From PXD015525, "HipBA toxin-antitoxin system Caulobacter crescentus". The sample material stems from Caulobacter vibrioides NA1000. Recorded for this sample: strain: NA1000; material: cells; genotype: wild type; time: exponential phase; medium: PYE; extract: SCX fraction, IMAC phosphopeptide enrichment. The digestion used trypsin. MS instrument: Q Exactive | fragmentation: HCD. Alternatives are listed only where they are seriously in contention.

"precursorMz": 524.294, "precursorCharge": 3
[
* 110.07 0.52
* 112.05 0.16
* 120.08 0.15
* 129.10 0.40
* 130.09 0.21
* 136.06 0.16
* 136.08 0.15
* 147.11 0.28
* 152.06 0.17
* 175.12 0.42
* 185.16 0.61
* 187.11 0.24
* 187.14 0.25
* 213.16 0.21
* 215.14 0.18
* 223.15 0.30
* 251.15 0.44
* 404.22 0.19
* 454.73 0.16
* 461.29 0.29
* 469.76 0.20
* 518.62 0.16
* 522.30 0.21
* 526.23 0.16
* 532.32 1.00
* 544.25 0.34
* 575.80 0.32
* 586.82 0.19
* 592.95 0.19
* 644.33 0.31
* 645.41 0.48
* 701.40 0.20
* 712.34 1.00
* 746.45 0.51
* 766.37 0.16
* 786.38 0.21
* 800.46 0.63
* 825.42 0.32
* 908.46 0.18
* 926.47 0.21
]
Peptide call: RQDGSPALTIASARK
How sure: very high
Modifications: none
Chemical formula: C65H115N23O22
Theoretical neutral mass: 1569.8587 Da
Matched intensity: 49%
From protein: Ribosome maturation factor RimM (rimM, Q9A2B4)
Protein positions: 45-59
Precursor neutral mass: 1569.860 Da
Order taken from the database: R1-S5, P6-A7, S12-R14
Identified fragments:
y1-H2O	129.10
y1-NH3	130.09
y1	147.11
internal-LT-CO	187.14
internal-LT	215.14
b9-H2O^2	454.73
y4	461.29
precursor-NH3^3	518.62
b5-H2O	526.23
y5	532.32
b5	544.25
y6	645.41
b7	712.34
y7	746.45
b8	825.42
b9-H2O	908.46
b9	926.47